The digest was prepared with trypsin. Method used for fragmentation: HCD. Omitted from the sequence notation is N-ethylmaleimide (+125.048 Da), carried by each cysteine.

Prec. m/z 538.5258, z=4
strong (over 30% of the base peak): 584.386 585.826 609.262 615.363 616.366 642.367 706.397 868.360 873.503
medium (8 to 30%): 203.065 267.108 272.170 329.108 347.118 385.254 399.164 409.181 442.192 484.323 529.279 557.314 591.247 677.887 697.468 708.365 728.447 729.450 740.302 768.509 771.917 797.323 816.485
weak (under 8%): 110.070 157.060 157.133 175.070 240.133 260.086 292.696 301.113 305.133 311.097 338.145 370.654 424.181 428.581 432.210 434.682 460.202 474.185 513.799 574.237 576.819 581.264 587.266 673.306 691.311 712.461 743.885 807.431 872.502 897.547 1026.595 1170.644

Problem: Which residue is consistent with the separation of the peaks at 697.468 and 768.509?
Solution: Gap: 71.041 | Match: alanine (A) | Residue mass: 71.037

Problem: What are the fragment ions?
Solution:
584.39	y(5)
292.70	y(5)^2
697.47	y(6)
768.51	y(7)
897.55	y(8)
1026.60	y(9)
513.80	y(9)^2
557.31	y(10)^2
1170.64	y(11)
585.83	y(11)^2
642.37	y(12)^2
428.58	y(12)^3
677.89	y(13)^2
706.40	y(14)^2
771.92	y(15)^2
807.43	y(16)^2
267.11	b(2)
338.15	b(3)
409.18	b(4)
609.26	b(6)
305.13	b(6)^2
740.30	b(7)
370.65	b(7)^2
797.32	b(8)
399.16	b(8)^2
868.36	b(9)
434.68	b(9)^2
576.82	y(11)-18^2
591.25	b(6)-18
581.26	a(6)
110.07	immonium H

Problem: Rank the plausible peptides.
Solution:
1. HEAAEAMGAIGSEEALPALRK 0.99

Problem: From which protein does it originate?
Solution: Deoxyhypusine hydroxylase (FGENESH: predicted gene_1.104, A0A0K3C5X8, Rhodotorula toruloides), residues 89 to 109.

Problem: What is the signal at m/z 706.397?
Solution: At m/z 706.397: y(14)^2, corresponding to the last 14 residues (GAIGSEEALPALRK), charge 2+.

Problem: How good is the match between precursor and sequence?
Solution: The theoretical value, m/z 538.5270, yields a relative error of -2.3 ppm.

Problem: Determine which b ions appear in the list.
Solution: b2, b3, b4, b6, b7, b8 and b9.